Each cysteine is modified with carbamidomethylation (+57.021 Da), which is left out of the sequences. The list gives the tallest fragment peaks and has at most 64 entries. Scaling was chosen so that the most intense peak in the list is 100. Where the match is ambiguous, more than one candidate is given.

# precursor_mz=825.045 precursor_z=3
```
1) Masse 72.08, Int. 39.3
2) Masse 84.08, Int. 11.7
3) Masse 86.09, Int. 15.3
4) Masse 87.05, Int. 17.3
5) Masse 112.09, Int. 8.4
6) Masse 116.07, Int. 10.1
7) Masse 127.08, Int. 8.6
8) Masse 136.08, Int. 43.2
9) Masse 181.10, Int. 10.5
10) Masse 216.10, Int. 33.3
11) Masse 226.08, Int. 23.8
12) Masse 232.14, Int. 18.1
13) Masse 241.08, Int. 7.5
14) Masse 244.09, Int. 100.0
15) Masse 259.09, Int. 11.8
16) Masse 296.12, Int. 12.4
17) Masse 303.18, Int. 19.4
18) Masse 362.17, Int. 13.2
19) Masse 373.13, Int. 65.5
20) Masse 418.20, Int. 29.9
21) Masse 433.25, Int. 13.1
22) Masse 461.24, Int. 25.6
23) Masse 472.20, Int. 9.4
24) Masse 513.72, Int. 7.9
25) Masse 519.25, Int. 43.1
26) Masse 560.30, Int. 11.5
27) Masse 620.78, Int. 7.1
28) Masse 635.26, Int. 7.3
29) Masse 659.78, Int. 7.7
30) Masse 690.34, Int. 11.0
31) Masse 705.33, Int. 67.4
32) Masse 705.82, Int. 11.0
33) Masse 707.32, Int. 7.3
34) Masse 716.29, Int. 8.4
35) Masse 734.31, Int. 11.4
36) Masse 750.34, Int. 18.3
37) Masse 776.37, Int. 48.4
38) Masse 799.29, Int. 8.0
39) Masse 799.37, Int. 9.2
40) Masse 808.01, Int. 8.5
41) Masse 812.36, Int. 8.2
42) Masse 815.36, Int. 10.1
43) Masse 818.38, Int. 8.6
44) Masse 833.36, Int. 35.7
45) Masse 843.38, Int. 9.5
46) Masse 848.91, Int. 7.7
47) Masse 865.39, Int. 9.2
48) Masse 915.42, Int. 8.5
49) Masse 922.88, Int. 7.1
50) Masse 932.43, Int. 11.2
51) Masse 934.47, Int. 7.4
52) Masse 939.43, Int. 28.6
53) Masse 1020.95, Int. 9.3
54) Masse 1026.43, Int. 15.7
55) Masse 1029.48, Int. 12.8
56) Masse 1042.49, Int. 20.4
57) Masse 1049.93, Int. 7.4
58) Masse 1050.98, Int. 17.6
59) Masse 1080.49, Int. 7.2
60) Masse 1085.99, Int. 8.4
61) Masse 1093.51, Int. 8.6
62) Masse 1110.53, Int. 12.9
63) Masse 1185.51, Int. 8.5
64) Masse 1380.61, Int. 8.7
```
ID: NEEPTYVVMNGEK(+43.01)YAWTDAGR
Certainty: 90%
PTMs: carbamylation on K13
Molecular formula: C107H157N29O37S
Monoisotopic mass: 2472.1016 Da
Cleavages seen: 14 of 20
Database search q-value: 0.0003
Taxon: Haloferax mediterranei
Order taken from the database: N1-E2, P4-Y6, N10-E12, G20-R21
Peaks accounted for: 72.08 is Imm-V; 87.05 is a(1); 112.09 is Imm-R-NH3; 136.08 is Imm-Y; 216.10 is a(2); 226.08 is b(2)-H2O; 232.14 is y(2); 241.08 is internal-EE-H2O; 244.09 is b(2); 259.09 is internal-EE; 303.18 is y(3); 373.13 is b(3); 418.20 is y(4); 461.24 is internal-PTYV; 519.25 is y(5); 705.33 is y(6); 705.82 is y(12)^2; 716.29 is b(6)-H2O; 734.31 is b(6); 776.37 is y(7); 812.36 is y(14)-NH3^2; 815.36 is b(7)-H2O; 833.36 is b(7); 915.42 is b(8)-NH3; 932.43 is b(8); 939.43 is y(8); 1042.49 is y(18)-NH3^2; 1050.98 is y(18)^2; 1085.99 is b(18)^2; 1093.51 is y(9)-NH3; 1110.53 is y(9)

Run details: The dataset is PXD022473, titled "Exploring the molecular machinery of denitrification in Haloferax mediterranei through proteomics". Sample source (organism): Haloferax mediterranei ATCC 33500. Sample details: strain: R-4 (ATCC 33500); material: membrane fraction (detergent micelles); genotype: wild type; treatment: anaerobic with 50 mM nitrate (denitrifying); time: 6 days anaerobic incubation; medium: 20% salt water with 0.5% yeast extract; extract: Triton X-100 solubilised membrane proteins; method: reversed-phase peptide LC, positive ESI QTOF, Auto MS/MS. Protein digestion was performed with trypsin. For these spectra the fragmentation method was CID.